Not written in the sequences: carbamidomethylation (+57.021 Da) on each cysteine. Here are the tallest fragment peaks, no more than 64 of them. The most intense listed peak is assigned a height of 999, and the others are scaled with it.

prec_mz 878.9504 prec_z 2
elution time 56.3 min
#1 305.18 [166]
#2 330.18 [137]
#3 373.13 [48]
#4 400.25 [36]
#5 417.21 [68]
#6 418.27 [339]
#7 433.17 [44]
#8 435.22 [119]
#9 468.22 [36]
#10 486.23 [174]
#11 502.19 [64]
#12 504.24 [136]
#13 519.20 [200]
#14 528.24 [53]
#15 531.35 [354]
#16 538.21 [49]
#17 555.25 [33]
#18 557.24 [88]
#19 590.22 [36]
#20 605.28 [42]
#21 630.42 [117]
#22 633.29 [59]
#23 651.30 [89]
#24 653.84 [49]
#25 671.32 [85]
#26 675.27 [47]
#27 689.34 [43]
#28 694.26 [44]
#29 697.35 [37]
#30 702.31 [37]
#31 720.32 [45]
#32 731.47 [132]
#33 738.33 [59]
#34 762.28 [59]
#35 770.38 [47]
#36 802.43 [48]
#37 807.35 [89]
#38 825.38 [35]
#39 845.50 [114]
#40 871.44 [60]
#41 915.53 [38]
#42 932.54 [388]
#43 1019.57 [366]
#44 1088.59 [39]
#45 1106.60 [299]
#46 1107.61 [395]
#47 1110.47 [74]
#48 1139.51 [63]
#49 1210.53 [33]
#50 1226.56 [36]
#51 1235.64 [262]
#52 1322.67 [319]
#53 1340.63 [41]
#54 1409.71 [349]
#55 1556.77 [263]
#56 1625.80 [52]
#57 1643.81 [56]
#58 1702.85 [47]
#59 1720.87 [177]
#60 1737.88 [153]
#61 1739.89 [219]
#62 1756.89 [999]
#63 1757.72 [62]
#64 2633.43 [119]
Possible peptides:
1. ISFSSESSSNTVILTGK (medium, 70%)
2. LSFSSESSSNTVILTGK (very low, 25%)
These differ only by I and L, which have the same mass.
What each peak is for the first candidate:
- 305.18: y3
- 330.18: b3-H2O
- 400.25: y4-H2O
- 417.21: b4-H2O
- 418.27: y4
- 435.22: b4
- 504.24: b5-H2O
- 531.35: y5
- 630.42: y6
- 633.29: b6-H2O
- 651.30: b6
- 720.32: b7-H2O
- 731.47: y7
- 738.33: b7
- 770.38: y15-NH3++
- 807.35: b8-H2O
- 845.50: y8
- 932.54: y9
- 1019.57: y10
- 1088.59: y11-H2O
- 1106.60: y11
- 1107.61: y11 M+1
- 1226.56: b12
- 1235.64: y12
- 1322.67: y13
- 1409.71: y14
- 1556.77: y15
- 1625.80: y16-H2O
- 1643.81: y16
- 1756.89: precursor

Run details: The proteins had been digested by trypsin. Recorded on timsTOF Pro.